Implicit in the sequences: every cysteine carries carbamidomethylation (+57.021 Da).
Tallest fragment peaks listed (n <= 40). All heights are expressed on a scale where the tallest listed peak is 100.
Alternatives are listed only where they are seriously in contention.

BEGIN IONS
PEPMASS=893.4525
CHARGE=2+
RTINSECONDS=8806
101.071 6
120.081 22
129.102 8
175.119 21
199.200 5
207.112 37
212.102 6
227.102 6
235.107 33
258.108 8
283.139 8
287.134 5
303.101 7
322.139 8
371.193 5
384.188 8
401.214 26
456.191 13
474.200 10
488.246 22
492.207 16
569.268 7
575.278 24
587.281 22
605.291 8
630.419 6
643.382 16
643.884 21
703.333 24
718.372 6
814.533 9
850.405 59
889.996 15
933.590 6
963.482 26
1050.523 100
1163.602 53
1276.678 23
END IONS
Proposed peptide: SFSSTLLSIFQSSPER
ID confidence: 50%
Could also be: SFSSTLLSLFQSSPER, 50%
The sequence fits with Ile and with Leu.
Marked peaks (top candidate): 101.07 -> immonium Q, 120.08 -> immonium F, 175.12 -> y1, 207.11 -> a2, 227.10 -> int(PE), 235.11 -> b2, 287.13 -> y2-NH3, 322.14 -> b3, 384.19 -> y3-NH3, 401.21 -> y3, 488.25 -> y4, 492.21 -> b5-H2O, 575.28 -> y5, 605.29 -> b6-H2O, 703.33 -> y6, 718.37 -> b7-H2O, 850.41 -> y7, 963.48 -> y8, 1050.52 -> y9, 1163.60 -> y10, 1276.68 -> y11

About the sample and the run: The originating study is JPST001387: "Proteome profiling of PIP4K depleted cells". The sample is from Homo sapiens. Enzyme: trypsin. The instrument used was Q Exactive.